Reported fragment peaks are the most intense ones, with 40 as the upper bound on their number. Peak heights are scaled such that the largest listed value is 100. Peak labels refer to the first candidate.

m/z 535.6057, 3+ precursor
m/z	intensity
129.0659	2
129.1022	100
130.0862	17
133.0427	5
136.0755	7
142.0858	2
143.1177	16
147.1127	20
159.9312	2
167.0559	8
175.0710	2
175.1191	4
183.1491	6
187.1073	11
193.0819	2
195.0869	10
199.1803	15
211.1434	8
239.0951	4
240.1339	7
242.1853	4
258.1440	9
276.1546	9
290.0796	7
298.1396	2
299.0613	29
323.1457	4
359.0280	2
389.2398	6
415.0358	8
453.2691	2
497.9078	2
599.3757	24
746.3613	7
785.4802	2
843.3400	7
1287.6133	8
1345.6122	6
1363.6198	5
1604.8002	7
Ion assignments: y_1-H2O 129.1022 | y_1-NH3 130.0862 | imm(C(cam)) 133.0427 | y_1 147.1127 | b_2 242.1853 | y_2-H2O 258.1440 | y_2 276.1546 | y_3 389.2398 | internal-PLLE 453.2691 | y_11(3+) 497.9078 | y_5 599.3757 | y_11(2+) 746.3613 | y_6 785.4802 | y_10-H2O 1345.6122 | y_10 1363.6198 | precursor 1604.8002
Peptide call: LKEC[+57.0215]C[+57.0215]EK[+58.0055]PLLEK (more likely than not, 75%)
Precursor neutral mass: 1603.795 Da

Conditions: The sample comes from Homo sapiens. Conditions of this sample: material: cerebrospinal fluid. Protease for the digest: trypsin. Spectrometer: Q Exactive. The peak lists were processed by MaxQuant, which moves fragments of known charge to their 1+ m/z.